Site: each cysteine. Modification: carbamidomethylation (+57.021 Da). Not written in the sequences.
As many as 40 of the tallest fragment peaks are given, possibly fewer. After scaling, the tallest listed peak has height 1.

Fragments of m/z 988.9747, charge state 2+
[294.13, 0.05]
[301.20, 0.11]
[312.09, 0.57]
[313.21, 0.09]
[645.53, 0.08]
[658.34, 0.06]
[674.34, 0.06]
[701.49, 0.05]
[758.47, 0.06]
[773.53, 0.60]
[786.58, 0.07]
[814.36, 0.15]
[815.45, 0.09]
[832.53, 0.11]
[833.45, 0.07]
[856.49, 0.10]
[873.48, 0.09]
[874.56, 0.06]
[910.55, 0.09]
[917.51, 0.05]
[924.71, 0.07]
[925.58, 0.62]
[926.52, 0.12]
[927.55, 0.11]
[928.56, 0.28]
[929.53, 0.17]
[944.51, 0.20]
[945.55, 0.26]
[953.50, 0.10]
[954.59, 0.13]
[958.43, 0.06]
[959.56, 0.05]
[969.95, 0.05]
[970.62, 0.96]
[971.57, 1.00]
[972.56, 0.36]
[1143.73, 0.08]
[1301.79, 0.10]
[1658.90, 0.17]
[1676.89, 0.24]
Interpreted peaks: y3 +PGK (301.20), y8 (856.49), y11 +TSV (1143.73), y13 +GT (1301.79), b16 (1676.89), b6-H2O (658.34), b9-H2O (917.51), b16-H2O (1658.90)
Hits:
* TSQETEGTTSVNEQALPGK 60%

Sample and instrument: The material is from Myxococcus xanthus DK 1622. Recorded for this sample: strain: DK1622; material: colony cells from interaction zone; medium: CTT agar (1.5%); pairing: wild type with wild type (non-boundary); genotype: wild type. Protease for the digest: trypsin. Mass spectrometer LTQ Orbitrap Velos, fragmentation CID. Fragments were measured at unit resolution, so match them within 0.5 m/z.